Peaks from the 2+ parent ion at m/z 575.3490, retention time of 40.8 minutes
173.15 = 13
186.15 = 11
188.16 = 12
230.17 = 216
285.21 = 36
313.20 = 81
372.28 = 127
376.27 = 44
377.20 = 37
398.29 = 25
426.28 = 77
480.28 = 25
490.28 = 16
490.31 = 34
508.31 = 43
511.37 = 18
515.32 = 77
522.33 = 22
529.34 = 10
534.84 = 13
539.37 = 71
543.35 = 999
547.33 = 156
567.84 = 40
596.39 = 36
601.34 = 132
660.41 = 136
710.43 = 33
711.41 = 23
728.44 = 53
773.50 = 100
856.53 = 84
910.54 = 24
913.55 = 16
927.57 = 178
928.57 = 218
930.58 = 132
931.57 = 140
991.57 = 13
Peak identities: 376.27 -> y1 +K[TMT6plex], 660.41 -> y5, 773.50 -> y6 +L, 377.20 -> b1 +[TMT6plex]-M[Oxidation], 490.28 -> b2 +L, 426.28 -> b2-CH4SO, 710.43 -> b6-CH4SO, 543.35 -> precursor-CH4SO²⁺, 230.17 -> whole tag
Top candidate: [TMT6plex]-M[Oxidation]LGGLGK[TMT6plex]
Confidence: 90%
Modifications: a TMT 6/10/11-plex tag on the N-terminus, oxidation on M1 and a TMT 6/10/11-plex tag on K7
Monoisotopic mass: 1148.6993 Da
Intensity explained: 47%
Bond coverage: 3 of 6
Protein: Protein FAM25A (Fam25a, Q8CF02)
Protein positions: 1-7
Organism: Mus musculus
Precursor neutral mass: 1148.683 Da

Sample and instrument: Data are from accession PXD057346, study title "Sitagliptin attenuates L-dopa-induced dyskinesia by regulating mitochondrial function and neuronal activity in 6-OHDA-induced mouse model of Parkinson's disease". Taxonomy: Mus musculus. Sample conditions: run type: fraction series; material: striatum; mixed conditions: vehicle + L-dopa and sitagliptin + L-dopa; fraction: fraction 01. Protease for the digest: trypsin. Instrument: Orbitrap Exploris 240, HCD.